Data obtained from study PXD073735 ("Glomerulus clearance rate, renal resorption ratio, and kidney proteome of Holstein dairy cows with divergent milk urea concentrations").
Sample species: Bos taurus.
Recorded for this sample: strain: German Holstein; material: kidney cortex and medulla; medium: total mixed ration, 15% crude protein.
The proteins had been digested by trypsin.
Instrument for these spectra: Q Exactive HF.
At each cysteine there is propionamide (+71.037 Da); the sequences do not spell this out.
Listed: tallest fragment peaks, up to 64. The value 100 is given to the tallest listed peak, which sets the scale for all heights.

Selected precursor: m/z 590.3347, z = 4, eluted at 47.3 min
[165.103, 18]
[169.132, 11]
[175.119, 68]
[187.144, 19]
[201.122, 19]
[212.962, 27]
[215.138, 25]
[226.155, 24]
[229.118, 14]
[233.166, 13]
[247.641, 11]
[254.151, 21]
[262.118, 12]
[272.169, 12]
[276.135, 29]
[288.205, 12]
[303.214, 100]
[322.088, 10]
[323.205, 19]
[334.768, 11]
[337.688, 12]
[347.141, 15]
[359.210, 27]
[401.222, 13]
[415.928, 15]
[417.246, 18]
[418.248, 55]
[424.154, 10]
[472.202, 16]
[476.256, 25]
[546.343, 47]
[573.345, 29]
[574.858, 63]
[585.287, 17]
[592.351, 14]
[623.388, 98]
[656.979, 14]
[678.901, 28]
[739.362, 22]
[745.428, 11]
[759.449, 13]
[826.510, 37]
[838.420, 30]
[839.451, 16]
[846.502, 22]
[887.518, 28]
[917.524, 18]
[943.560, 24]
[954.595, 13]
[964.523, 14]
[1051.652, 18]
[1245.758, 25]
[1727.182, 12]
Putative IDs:
1. ITGPSEPGVFQPPPKPVIVDKR (confident, 99%)
Modified residues: none
Monoisotopic mass: 2357.3107 Da
Error: -0.4 ppm
Matched intensity: 59%
Backbone bonds with an ion: 12 of 21
Protein: Large ribosomal subunit protein bL19m (MRPL19, Q2HJI0)
Protein positions: 45-66
Taxon: Bos taurus
Peptide ends: one end was not made by the enzyme
Assigned peaks: 175.119 = y1, 187.144 = a2, 215.138 = b2, 226.155 = int(PK), 254.151 = b3-H2O, 276.135 = int(FQ), 303.214 = y2, 323.205 = int(PPK), 401.222 = y3-NH3, 415.928 = y11+++, 418.248 = y3, 574.858 = y10++, 585.287 = b6, 623.388 = y11++, 678.901 = y12-NH3++, 739.362 = b8, 826.510 = y7, 838.420 = b9, 887.518 = y16++, 954.595 = y8, 1051.652 = y9, 1245.758 = y11